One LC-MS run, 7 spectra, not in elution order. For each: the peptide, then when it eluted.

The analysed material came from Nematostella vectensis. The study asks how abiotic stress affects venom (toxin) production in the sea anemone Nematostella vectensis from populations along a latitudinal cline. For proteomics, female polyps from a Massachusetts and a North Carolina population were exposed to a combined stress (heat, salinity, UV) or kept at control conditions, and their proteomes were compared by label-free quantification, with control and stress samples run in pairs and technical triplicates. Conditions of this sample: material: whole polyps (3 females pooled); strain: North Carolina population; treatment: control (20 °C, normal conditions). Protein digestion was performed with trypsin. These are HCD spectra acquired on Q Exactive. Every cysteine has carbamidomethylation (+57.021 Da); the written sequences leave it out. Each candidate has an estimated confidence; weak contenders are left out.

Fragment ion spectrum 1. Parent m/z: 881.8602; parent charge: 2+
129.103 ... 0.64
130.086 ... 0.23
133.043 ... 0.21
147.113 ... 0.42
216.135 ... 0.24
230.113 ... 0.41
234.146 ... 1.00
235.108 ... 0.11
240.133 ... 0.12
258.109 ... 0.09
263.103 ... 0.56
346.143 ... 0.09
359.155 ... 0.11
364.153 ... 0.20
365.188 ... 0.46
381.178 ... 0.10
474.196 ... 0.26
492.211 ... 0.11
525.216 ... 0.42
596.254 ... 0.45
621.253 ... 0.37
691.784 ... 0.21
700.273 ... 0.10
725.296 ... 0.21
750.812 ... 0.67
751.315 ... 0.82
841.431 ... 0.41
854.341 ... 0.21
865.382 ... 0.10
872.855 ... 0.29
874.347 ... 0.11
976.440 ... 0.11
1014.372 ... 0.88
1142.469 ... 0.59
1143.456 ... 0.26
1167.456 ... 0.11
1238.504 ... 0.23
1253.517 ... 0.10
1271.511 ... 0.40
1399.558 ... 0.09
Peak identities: y1+ +K (147.113), y2+ +S (234.146), y3+ +M (365.188), y4+ +C (525.216), y5+ +A (596.254), y6+ +E (725.296), y7+ +E (854.341), y8+ +C (1014.372), y9+ +K (1142.469), y10+ +E (1271.511), y11+ +Q (1399.558), y12++ +T (750.812), b2+ +FD (263.103), b3+ +T (364.153), b4+ +Q (492.211), b5+ +E (621.253), b9+ (1167.456), b10+ +A (1238.504), y1-H2O+ (129.103), y1-NH3+ (130.086), y2-H2O+ (216.135), b3-H2O+ (346.143), b4-H2O+ (474.196), a2+ (235.108), parent-H2O++ (872.855), internal-TQ (230.113), internal-QE (258.109), internal-TQE (359.155), imm. C(cam) (133.043), y12++ 13C (751.315)
Suggested sequence: FDTQEKCEEACMSK, 99%
Eluted at 40.4 min

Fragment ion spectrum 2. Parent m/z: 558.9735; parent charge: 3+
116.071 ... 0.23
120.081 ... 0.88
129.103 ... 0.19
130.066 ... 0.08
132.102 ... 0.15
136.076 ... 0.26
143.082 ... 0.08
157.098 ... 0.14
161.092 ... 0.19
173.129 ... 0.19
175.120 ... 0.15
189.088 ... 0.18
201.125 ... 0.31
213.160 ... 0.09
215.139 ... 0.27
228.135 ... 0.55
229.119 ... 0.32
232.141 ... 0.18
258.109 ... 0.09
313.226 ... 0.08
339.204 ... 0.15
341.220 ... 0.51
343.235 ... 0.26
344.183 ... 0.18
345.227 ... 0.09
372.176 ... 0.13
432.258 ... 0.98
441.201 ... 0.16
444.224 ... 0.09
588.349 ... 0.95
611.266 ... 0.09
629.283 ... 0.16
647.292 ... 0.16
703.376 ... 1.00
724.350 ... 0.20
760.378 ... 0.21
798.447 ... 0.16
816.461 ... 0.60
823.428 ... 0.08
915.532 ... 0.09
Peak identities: y1+ +R (175.120), y2+ +G (232.141), y3+ +L (345.227), y4+ +S (432.258), y6+ +GV (588.349), y7+ +D (703.376), y8+ +L (816.461), y9+ +V (915.532), b2+ +ST (189.088), b6+ (647.292), b7+ +L (760.378), y8-H2O+ (798.447), b3-H2O+ (258.109), b6-H2O+ (629.283), a2+ (161.092), internal-GV-CO (129.103), internal-GV (157.098), internal-SI-CO (173.129), internal-SI (201.125), internal-LV (213.160), internal-LD (229.119), internal-IEE (372.176)
Suggested sequence: STSIEELVLDGVSLGR, 99%
Eluted at 135.4 min

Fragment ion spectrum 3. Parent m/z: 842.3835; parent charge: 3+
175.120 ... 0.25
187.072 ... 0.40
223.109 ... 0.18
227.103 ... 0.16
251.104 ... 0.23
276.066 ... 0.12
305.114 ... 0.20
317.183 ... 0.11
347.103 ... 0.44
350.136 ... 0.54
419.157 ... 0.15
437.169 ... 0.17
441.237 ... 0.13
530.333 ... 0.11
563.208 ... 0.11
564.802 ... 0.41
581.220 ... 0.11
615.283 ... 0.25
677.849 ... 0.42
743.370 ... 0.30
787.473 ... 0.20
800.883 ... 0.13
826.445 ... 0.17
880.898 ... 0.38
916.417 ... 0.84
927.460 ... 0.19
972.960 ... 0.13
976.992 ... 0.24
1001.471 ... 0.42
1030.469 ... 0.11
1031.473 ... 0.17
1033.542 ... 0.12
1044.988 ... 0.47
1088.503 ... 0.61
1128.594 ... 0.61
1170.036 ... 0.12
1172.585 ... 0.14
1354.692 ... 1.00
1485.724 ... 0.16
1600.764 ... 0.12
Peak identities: y1+ +R (175.120), y4+ +ELI (530.333), y6+ +KE (787.473), y9+ +PED (1128.594), y9++ (564.802), y11+ +PE (1354.692), y11++ (677.849), y12+ +M (1485.724), y12++ (743.370), y13+ +D (1600.764), y13++ (800.883), y14++ +C (880.898), y15++ +A (916.417), y16++ +I (972.960), y17++ +G (1001.471), y18++ +S (1044.988), y19++ +S (1088.503), y20++ +Y (1170.036), b2+ +DA (187.072), b3+ +Y (350.136), b4+ +S (437.169), b6+ +SG (581.220), b4-H2O+ (419.157), b6-H2O+ (563.208), internal-YS-CO (223.109), internal-PE (227.103), internal-YS (251.104), internal-CD (276.066), internal-ACD (347.103)
Suggested sequence: DAYSSGIACDMPEPEDKEELIR, 99%
Eluted at 93.9 min

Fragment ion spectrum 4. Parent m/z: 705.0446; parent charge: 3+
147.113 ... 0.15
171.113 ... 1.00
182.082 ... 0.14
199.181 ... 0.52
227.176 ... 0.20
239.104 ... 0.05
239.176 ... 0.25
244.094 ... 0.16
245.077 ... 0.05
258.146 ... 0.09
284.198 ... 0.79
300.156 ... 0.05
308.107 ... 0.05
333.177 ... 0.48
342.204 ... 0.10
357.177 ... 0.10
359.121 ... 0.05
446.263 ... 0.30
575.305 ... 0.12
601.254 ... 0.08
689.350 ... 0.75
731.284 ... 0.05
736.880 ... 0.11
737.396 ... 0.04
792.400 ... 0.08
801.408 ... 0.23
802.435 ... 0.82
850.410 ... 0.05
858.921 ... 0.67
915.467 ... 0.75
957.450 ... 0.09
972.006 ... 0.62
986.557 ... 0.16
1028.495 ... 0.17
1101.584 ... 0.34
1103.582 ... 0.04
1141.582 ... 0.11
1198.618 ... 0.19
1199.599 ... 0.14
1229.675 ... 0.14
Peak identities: y1+ +K (147.113), y3+ +GE (333.177), y4+ +L (446.263), y5+ +E (575.305), y6+ +N (689.350), y7+ +I (802.435), y9+ +AI (986.557), y10+ +D (1101.584), y11+ +K (1229.675), y13++ +NE (736.880), y14++ +E (801.408), y15++ +D (858.921), y16++ +L (915.467), y17++ +L (972.006), b2+ +GI (171.113), b3+ +L (284.198), y2-H2O+ (258.146), y14-H2O++ (792.400), y15-NH3++ (850.410), internal-IL-CO (199.181), internal-IL (227.176), internal-EN (244.094), internal-DE (245.077), internal-DAI (300.156), internal-LLD (342.204), internal-INE (357.177), internal-DEN (359.121)
Suggested sequence: GILLDENEKDAIINELGEK, 99%
Eluted at 108.2 min

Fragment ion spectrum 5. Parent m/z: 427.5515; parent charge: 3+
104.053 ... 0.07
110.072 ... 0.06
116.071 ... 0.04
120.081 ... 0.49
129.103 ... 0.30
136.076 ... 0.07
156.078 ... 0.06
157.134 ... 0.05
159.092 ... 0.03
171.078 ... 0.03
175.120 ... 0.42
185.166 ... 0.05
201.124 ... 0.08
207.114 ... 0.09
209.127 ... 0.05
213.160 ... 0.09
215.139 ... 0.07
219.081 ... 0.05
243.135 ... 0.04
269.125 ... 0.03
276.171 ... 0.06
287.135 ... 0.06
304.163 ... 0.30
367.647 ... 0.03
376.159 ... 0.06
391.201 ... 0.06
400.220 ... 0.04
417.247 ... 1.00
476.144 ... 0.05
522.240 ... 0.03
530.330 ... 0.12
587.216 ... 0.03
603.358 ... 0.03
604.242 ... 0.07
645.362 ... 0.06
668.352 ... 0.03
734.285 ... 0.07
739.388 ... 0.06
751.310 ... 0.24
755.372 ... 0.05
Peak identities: y1+ +R (175.120), y2+ +E (304.163), y3+ +I (417.247), y3++ (209.127), y4+ +I (530.330), y5+ +D (645.362), b2+ +FK (276.171), b3+ +D (391.201), b4+ +M (522.240), b6+ +ND (751.310), b6++ (376.159), y2-NH3+ (287.135), y3-NH3+ (400.220), b6-NH3+ (734.285), b6-NH3++ (367.647), internal-IE-CO (215.139), internal-IE (243.135), internal-DMND (476.144), imm. M (104.053), imm. F (120.081)
Suggested sequence: FKDMNDIIER, 98%
Eluted at 67.5 min

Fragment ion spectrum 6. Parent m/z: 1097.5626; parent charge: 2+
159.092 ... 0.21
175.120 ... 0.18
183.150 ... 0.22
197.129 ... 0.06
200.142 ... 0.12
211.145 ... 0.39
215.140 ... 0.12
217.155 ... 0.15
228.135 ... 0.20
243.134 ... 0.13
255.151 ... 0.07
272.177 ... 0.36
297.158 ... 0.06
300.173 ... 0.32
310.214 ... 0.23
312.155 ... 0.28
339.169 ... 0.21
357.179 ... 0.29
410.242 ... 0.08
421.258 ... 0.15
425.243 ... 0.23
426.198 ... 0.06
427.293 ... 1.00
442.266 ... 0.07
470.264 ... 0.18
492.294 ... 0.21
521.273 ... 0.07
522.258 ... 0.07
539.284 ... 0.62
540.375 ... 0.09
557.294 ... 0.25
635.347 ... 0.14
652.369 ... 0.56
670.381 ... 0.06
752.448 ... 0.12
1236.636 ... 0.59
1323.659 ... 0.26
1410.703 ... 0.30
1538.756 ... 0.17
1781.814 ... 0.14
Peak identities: y1+ +R (175.120), y3+ +FV (421.258), y4+ +A (492.294), y6+ +FI (752.448), y10+ (1236.636), y11+ +S (1323.659), y12+ +S (1410.703), y13+ +Q (1538.756), b2+ +WL (300.173), a2+ (272.177), internal-LDQ (357.179), internal-LLDQ (470.264), imm. W (159.092)
Suggested sequence: WLLDQQSSPEEEFIAFVR, 90%
Eluted at 144.7 min

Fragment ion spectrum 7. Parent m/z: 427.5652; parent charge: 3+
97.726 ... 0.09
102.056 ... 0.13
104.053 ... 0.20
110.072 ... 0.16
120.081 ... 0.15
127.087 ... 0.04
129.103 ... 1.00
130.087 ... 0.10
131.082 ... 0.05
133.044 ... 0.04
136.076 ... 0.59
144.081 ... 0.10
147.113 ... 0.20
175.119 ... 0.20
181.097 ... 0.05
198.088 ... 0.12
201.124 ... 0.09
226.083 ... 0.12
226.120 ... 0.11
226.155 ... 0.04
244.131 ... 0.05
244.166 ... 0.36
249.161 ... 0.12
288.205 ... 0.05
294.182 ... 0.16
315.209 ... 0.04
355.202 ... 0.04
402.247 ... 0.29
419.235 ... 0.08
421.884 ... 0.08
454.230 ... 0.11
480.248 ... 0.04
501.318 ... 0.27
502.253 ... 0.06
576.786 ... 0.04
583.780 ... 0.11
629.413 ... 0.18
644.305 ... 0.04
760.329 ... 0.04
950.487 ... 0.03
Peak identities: y1+ +K (147.113), y2+ +F (294.182), y4+ +GE (480.248), y8+ (950.487), y10++ +AM (576.786), y1-H2O+ (129.103), y1-NH3+ (130.087), parent-NH3+++ (421.884), imm. E (102.056), imm. M (104.053), imm. F (120.081)
Suggested sequence: KAMDKVQGEFK, 99%
Eluted at 35.1 min